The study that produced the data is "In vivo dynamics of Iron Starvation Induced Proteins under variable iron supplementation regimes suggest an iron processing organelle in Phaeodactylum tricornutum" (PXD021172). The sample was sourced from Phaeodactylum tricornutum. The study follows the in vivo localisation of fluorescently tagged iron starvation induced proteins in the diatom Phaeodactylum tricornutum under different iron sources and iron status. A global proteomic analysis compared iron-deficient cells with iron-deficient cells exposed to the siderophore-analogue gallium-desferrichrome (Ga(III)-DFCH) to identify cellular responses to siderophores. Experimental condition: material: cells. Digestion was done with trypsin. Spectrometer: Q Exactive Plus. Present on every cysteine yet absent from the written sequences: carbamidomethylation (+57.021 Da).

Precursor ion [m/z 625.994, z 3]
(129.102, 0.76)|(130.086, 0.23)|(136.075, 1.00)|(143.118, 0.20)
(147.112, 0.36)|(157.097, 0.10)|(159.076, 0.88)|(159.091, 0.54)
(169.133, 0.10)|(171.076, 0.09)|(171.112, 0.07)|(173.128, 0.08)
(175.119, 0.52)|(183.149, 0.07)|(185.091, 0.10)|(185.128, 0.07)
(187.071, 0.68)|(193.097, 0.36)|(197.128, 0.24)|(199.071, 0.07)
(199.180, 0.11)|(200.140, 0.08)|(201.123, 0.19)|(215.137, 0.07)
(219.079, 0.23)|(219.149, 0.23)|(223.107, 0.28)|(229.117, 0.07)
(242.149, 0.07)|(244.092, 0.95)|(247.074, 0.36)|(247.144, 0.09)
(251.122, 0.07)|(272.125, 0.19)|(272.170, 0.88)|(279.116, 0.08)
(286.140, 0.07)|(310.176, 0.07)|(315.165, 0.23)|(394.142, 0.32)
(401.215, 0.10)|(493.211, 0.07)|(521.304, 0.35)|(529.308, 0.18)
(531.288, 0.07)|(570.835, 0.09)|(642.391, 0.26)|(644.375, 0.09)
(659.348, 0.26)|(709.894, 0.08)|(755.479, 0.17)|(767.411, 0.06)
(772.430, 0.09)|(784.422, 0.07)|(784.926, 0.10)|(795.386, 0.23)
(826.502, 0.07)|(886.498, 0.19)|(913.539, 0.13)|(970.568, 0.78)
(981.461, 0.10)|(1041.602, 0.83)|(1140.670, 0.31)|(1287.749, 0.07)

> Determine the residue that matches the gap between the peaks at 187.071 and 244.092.
The separation is 57.021, consistent with glycine (G) at residue mass 57.021.

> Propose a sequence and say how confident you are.
1. DAGVDMFVAGSAILKEPR: 99%

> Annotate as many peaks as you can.
int GV-CO = 129.102, int VA-CO = 143.118, int GV = 157.097, a2 = 159.076, int VA = 171.112, y1 = 175.119, int AI = 185.128, b2 = 187.071, int DM-CO = 219.079, int FV-CO = 219.149, b3 = 244.092, int DM = 247.074, int FV = 247.144, int MF-CO = 251.122, int GVD = 272.125, y2 = 272.170, int MF = 279.116, int VAGS = 315.165, int DMF = 394.142, y3 = 401.215, int VDMF = 493.211, y10++ = 521.304, y4 = 529.308, y11++ = 570.835, y5 = 642.391, y12++ = 644.375, y13++ = 709.894, y6 = 755.479, y14++ = 767.411, y7 = 826.502, y8 = 913.539, y9 = 970.568, y10 = 1041.602, y11 = 1140.670, y12 = 1287.749